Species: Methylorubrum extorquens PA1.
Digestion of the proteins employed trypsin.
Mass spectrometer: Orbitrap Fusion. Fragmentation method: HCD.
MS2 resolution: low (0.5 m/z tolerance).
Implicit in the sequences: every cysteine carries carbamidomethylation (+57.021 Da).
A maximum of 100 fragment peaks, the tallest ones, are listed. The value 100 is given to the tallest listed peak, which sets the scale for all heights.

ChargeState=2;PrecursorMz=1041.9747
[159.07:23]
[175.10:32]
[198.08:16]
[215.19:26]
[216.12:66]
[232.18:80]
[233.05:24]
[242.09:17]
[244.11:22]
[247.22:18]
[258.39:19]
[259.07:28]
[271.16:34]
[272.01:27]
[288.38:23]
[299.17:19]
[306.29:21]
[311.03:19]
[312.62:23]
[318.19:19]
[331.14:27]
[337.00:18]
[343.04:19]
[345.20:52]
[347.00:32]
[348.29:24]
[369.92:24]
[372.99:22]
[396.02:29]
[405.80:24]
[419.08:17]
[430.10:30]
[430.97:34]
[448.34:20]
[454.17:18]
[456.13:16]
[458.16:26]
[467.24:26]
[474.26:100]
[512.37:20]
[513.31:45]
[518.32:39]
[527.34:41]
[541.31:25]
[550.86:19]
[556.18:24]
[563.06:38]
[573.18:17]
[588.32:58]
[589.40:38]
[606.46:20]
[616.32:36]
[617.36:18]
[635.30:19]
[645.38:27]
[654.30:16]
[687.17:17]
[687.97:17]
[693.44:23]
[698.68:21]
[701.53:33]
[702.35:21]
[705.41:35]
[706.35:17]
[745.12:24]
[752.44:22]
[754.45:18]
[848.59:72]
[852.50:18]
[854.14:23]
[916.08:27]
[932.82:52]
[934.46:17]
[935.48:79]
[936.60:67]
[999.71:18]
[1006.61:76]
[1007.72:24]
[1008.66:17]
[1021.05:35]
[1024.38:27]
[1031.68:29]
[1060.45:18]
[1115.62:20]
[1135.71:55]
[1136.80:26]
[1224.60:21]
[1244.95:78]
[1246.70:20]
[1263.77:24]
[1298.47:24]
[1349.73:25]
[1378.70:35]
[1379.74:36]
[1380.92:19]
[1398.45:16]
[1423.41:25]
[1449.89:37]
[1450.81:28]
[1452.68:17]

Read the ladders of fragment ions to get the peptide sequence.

The precursor appears at m/z 1041.9747 with charge 2+; its neutral mass is 2081.935 Da.

y ions: C-terminus first, starting mass water plus a proton (19.018):
y1 175.10: +156.08 = R
y2 232.18: +57.08 = G
y3 345.20: +113.02 = L/I
y4 474.26: +129.06 = E
y5 588.32: +114.06 = N
y6 701.53: +113.21 = L/I
y7 848.59: +147.06 = F
y8 935.48: +86.89 = S
y9 1006.61: +71.13 = A
y10 1135.71: +129.10 = E
y11 1263.77: +128.06 = K/Q
y12 1378.70: +114.93 = D
y13 1449.89: +71.19 = A
MH+ - last y ion: 633.05 = an unread stretch

The b ions, taken from the N-terminus, build up from a proton (1.007):
b 216.12: +215.11 = maybe K/Q + S, or N + T; order not shown
b 347.00: +130.88 = M
b 448.34: +101.34 = T
b 563.06: +114.72 = D
b 705.41: +142.35 = a mass that would fit A + A

Across the two ladders, b 563.06 to the complement of y 1449.89: 71.00 = A

Putting the steps together: [215.11]MTDAAD(K/Q)EASFLNELGR. This is not a full sequence. L = Leu or Ile.

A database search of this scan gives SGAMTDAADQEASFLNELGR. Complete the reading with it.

SGA weighs 215.091, for the gap of 215.11.
The peptide's calculated mass is 2081.932 Da.

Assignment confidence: confident, 99%
Annotated peaks: [(175.10, "y1"), (198.08, "b3-H2O"), (215.19, "y2-NH3"), (216.12, "b3"), (232.18, "y2"), (345.20, "y3"), (347.00, "b4"), (430.10, "b5-H2O"), (448.34, "b5"), (474.26, "y4"), (563.06, "b6"), (588.32, "y5"), (616.32, "b7-H2O"), (617.36, "b7-H2O isotope"), (687.17, "b8-H2O"), (701.53, "y6"), (705.41, "b8"), (706.35, "b8 isotope"), (848.59, "y7"), (934.46, "y17++"), (935.48, "y8"), (1006.61, "y9"), (1007.72, "y9 isotope"), (1060.45, "b11-NH3"), (1135.71, "y10"), (1136.80, "y10 isotope"), (1263.77, "y11"), (1378.70, "y12"), (1379.74, "y12 isotope"), (1449.89, "y13"), (1450.81, "y13 isotope")]